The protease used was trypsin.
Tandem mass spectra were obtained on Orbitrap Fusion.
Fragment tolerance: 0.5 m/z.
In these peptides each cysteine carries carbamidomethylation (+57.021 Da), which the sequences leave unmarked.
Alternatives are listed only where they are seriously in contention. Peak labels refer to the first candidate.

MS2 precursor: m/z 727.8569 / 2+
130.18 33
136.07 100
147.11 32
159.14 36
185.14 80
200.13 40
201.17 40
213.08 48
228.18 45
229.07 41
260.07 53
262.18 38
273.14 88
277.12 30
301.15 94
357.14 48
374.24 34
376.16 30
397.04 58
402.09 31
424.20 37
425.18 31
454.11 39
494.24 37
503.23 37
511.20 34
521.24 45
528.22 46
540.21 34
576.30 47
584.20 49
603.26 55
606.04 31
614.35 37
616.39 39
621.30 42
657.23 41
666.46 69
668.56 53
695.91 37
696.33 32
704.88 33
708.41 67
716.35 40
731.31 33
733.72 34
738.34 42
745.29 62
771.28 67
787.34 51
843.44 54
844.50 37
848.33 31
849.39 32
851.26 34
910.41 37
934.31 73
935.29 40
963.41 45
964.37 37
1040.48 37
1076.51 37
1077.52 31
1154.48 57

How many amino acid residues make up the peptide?
The peptide is 11 residues long.

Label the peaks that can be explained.
136.07 -> imm(Y); 301.15 -> b2; 273.14 -> a2; 934.31 -> b7; 771.28 -> b6; 1154.48 -> y9; 260.07 -> y2; 528.22 -> b4; 521.24 -> y4; 657.23 -> b5; 935.29 -> b7 iso1; 503.23 -> y4-H2O; 1040.48 -> y8; 374.24 -> y3; 511.20 -> b4-NH3; 147.11 -> y1

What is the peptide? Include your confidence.
  HYNLENYFNIK (firm, 99%)

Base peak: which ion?
That peak, m/z 136.07, is imm(Y): the immonium ion of tyrosine.

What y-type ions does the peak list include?
y1, y2, y3, y4, y8 and y9.

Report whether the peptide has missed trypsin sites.
There are none.